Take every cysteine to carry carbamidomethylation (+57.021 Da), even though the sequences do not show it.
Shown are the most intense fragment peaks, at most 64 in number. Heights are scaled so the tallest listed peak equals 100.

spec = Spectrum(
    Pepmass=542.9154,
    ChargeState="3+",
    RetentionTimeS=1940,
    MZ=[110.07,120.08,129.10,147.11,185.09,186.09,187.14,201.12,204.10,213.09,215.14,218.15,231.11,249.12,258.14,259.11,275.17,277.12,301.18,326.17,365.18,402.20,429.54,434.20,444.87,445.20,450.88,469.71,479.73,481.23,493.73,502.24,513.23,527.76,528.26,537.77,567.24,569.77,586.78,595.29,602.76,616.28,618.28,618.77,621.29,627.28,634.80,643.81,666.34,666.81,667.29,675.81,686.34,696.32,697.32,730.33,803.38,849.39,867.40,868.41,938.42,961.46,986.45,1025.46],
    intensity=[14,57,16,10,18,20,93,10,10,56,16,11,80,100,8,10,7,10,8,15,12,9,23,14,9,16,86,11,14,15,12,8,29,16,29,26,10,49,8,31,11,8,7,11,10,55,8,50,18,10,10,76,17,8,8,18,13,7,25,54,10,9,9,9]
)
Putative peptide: EFPDLSAHNNHM(ox)AK, 0.99
Modified residues: oxidation on M12; Molecular formula: C69H103N21O23S; Error: -0.8 ppm; Matched intensity: 59%; Cleavages seen: 12 of 13; Source protein: Creatine kinase B-type (CKB, P12277); Protein positions: 19-32; Protein's organism: Homo sapiens; Order not shown by the fragments: E1-F2
Annotated peaks: 110.07: immonium H; 120.08: immonium F; 129.10: y1-H2O; 147.11: y1; 201.12: y2-NH3; 218.15: y2; 249.12: a2; 259.11: b2-H2O; 277.12: b2; 301.18: y3-CH4SO; 326.17: internal PDL; 365.18: y3; 402.20: y7-CH4SO++; 434.20: y7++; 450.88: y12+++; 469.71: y8++; 481.23: y9-CH4SO++; 502.24: y4; 513.23: y9++; 537.77: y10-CH4SO++; 569.77: y10++; 595.29: y11-CH4SO++; 616.28: y5; 618.28: y11-H2O++; 618.77: y11-NH3++; 621.29: internal PDLSAH; 627.28: y11++; 643.81: y12-CH4SO++; 666.81: y12-H2O++; 675.81: y12++; 730.33: y6; 803.38: y7-CH4SO; 867.40: y7; 938.42: y8; 961.46: y9-CH4SO; 1025.46: y9

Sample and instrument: Origin (species): Homo sapiens. Frag. method: HCD.